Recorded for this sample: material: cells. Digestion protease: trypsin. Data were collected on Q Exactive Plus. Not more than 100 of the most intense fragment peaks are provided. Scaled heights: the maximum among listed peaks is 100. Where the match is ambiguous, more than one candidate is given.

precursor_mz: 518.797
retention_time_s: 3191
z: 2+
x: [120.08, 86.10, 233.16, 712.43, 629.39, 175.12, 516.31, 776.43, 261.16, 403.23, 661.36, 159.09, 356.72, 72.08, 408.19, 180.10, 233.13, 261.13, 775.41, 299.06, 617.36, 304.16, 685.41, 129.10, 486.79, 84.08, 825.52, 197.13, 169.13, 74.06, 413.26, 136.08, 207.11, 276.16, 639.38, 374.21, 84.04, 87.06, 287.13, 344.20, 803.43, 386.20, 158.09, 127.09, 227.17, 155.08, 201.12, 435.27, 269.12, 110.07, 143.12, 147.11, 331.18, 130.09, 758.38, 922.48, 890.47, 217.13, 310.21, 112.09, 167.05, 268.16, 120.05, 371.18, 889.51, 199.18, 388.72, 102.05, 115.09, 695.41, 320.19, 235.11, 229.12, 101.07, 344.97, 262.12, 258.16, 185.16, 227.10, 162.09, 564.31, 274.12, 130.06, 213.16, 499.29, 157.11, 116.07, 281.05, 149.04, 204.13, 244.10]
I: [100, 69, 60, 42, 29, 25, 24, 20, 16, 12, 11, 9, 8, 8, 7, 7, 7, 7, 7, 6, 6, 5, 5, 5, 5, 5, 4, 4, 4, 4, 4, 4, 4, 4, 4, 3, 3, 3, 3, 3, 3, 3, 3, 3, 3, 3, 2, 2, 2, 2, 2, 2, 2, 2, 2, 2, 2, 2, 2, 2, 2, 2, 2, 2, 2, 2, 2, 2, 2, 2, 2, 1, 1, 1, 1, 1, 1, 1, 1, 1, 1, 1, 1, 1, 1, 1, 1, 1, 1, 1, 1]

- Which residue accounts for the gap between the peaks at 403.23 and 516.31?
  A difference of 113.08 is observed; it matches leucine or isoleucine (L/I), residue mass 113.08.

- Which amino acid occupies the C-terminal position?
  It is arginine (R).

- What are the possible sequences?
  FLM(+15.99)ILVER, confident, 99%

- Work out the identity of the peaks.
  m/z 175.12: y1
m/z 304.16: y2
m/z 403.23: y3
m/z 516.31: y4
m/z 629.39: y5
m/z 776.43: y6
m/z 388.72: y6^2+
m/z 889.51: y7
m/z 261.16: b2
m/z 408.19: b3
m/z 157.11: y1-H2O
m/z 158.09: y1-NH3
m/z 287.13: y2-NH3
m/z 386.20: y3-NH3
m/z 499.29: y4-NH3
m/z 712.43: y6-CH4SO
m/z 356.72: y6-CH4SO^2+
m/z 825.52: y7-CH4SO
m/z 344.20: b3-CH4SO
m/z 233.16: a2
m/z 486.79: prec-CH4SO^2+
m/z 185.16: internal-LV-CO
m/z 199.18: internal-IL-CO
m/z 201.12: internal-VE-CO
m/z 213.16: internal-LV
m/z 227.17: internal-IL
m/z 229.12: internal-VE
m/z 233.13: internal-LM(+15.99)-CO
m/z 261.13: internal-LM(+15.99)
m/z 374.21: internal-LM(+15.99)I
m/z 72.08: imm. V
m/z 84.04: imm. E-H2O
m/z 86.10: imm. L/I
m/z 102.05: imm. E
m/z 112.09: imm. R-NH3
m/z 120.08: imm. F